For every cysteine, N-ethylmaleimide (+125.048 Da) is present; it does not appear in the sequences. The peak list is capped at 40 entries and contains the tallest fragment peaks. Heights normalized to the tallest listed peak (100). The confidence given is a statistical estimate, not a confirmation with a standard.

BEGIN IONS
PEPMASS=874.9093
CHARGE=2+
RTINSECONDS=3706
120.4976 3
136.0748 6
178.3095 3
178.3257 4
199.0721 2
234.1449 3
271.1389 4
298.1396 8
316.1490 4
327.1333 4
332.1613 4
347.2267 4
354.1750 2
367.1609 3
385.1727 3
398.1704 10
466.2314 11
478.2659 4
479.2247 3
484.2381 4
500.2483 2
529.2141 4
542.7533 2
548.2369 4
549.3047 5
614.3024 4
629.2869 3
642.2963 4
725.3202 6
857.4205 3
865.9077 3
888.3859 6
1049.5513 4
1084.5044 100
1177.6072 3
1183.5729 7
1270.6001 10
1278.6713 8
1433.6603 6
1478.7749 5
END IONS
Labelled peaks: 725.3202 [y7], 888.3859 [y8 +Y], 1084.5044 [y10 +PV], 542.7533 [y10^2+], 1183.5729 [y11 +V], 1270.6001 [y12 +S], 1433.6603 [y13 +Y], 316.1490 [b3 +ESV], 199.0721 [b2-H2O], 298.1396 [b3-H2O], 548.2369 [b5-H2O], 865.9077 [parent-H2O^2+], 136.0748 [imm Y]
Best match: ESVYSVPVYGSDFSGR 90%
Modifications: none
Chemical formula: C78H113N19O27
Monoisotopic mass: 1747.8053 Da
Mass error: -0.7 ppm
Explained intensity: 59%
Bonds covered: 6 of 15
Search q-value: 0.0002
Measured neutral mass: 1747.804 Da

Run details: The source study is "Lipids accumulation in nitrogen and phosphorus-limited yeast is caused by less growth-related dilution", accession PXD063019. The study covers Yarrowia lipolytica and Rhodotorula toruloides. Experimental condition: strain: IFO0880; material: cells; method: label-free data-dependent acquisition, Orbitrap Fusion Lumos. Cleavage enzyme: trypsin. Precursors were fragmented using HCD.